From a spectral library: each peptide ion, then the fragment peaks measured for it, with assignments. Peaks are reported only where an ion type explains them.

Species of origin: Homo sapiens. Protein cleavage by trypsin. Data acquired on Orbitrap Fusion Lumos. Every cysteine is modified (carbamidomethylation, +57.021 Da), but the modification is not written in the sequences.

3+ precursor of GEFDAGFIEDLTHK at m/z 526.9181
MZ = 147.112 | rel = 2722 | label = y1
MZ = 159.076 | rel = 9999 | label = a2
MZ = 187.070 | rel = 4968 | label = b2
MZ = 244.092 | rel = 4060 | label = int DAG
MZ = 284.171 | rel = 1836 | label = y2
MZ = 334.135 | rel = 1155 | label = b3
MZ = 385.219 | rel = 1916 | label = y3
MZ = 391.162 | rel = 3086 | label = int FDAG
MZ = 428.234 | rel = 1299 | label = y7++
MZ = 498.303 | rel = 1289 | label = y4
MZ = 501.772 | rel = 1312 | label = y8++
MZ = 530.276 | rel = 1174 | label = y9++
MZ = 530.778 | rel = 1197 | label = y9++ isotope
MZ = 565.793 | rel = 2029 | label = y10++
MZ = 613.331 | rel = 3835 | label = y5
MZ = 623.309 | rel = 1661 | label = y11++
MZ = 724.363 | rel = 1401 | label = y6-H2O
MZ = 742.372 | rel = 7587 | label = y6
MZ = 837.445 | rel = 972 | label = y7-H2O
MZ = 855.456 | rel = 8749 | label = y7
MZ = 1002.523 | rel = 1670 | label = y8
MZ = 1003.520 | rel = 1824 | label = y8 isotope
MZ = 1059.542 | rel = 3466 | label = y9
MZ = 1130.579 | rel = 2164 | label = y10
How sure: very strong

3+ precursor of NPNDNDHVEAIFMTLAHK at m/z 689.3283
MZ = 184.107 | rel = 1602 | label = a2
MZ = 195.076 | rel = 1739 | label = b2-NH3
MZ = 266.161 | rel = 2034 | label = y2-H2O
MZ = 284.171 | rel = 3461 | label = y2
MZ = 355.207 | rel = 1876 | label = y3
MZ = 468.293 | rel = 2280 | label = y4
MZ = 553.735 | rel = 2641 | label = b10++
MZ = 569.343 | rel = 2120 | label = y5
MZ = 700.387 | rel = 5872 | label = y6
MZ = 847.453 | rel = 9999 | label = y7
MZ = 927.945 | rel = 1834 | label = y16++
MZ = 960.518 | rel = 3121 | label = y8
MZ = 1031.574 | rel = 2252 | label = y9
MZ = 1160.622 | rel = 3296 | label = y10
How sure: very strong

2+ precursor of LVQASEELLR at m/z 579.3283
MZ = 172.108 | rel = 471 | label = int QA-CO
MZ = 175.119 | rel = 1489 | label = y1
MZ = 185.165 | rel = 6957 | label = a2
MZ = 199.070 | rel = 256 | label = int SE-H2O
MZ = 200.103 | rel = 572 | label = int QA
MZ = 213.160 | rel = 2148 | label = b2
MZ = 217.082 | rel = 367 | label = int SE
MZ = 228.134 | rel = 778 | label = int VQ
MZ = 288.203 | rel = 937 | label = y2
MZ = 299.170 | rel = 181 | label = int VQA
MZ = 341.218 | rel = 1535 | label = b3
MZ = 364.701 | rel = 238 | label = y6-H2O++
MZ = 373.706 | rel = 214 | label = y6++
MZ = 384.260 | rel = 229 | label = y3-NH3
MZ = 401.287 | rel = 1102 | label = y3
MZ = 412.254 | rel = 243 | label = b4
MZ = 464.248 | rel = 5092 | label = y8-H2O++
MZ = 473.255 | rel = 427 | label = y8++
MZ = 530.330 | rel = 1715 | label = y4
MZ = 641.360 | rel = 229 | label = y5-H2O
MZ = 659.372 | rel = 1278 | label = y5
MZ = 728.396 | rel = 196 | label = y6-H2O
MZ = 729.381 | rel = 184 | label = y6-NH3
MZ = 746.404 | rel = 5082 | label = y6
MZ = 799.425 | rel = 204 | label = y7-H2O
MZ = 817.439 | rel = 8290 | label = y7
MZ = 927.486 | rel = 1058 | label = y8-H2O
MZ = 928.475 | rel = 2868 | label = y8-NH3
MZ = 945.497 | rel = 9999 | label = y8
MZ = 1044.561 | rel = 653 | label = y9
How sure: very strong